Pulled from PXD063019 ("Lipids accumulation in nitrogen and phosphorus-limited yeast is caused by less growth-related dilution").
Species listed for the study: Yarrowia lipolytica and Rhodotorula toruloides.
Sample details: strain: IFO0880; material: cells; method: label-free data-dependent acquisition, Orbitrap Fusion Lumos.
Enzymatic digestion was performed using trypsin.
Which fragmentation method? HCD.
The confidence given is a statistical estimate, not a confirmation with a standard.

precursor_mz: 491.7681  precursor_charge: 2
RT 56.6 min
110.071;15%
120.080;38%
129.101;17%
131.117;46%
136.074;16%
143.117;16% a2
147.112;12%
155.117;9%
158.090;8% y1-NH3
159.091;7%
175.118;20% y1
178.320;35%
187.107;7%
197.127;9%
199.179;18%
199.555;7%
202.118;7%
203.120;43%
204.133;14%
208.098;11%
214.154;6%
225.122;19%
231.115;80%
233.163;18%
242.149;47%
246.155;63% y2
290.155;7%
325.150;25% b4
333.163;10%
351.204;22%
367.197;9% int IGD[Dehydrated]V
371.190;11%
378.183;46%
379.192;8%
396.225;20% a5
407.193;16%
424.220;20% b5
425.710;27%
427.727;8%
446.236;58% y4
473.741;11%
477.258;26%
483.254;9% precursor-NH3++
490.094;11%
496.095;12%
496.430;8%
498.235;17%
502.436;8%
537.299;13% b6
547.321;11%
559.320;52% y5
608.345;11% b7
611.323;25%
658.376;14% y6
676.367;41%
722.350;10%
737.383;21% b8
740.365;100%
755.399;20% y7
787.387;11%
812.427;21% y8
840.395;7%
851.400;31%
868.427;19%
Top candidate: GIGD[Dehydrated]VLAEAR, probability 0.90
PTMs: dehydration on D4 | Precursor mass error: -2.7 ppm | Explained intensity: 29%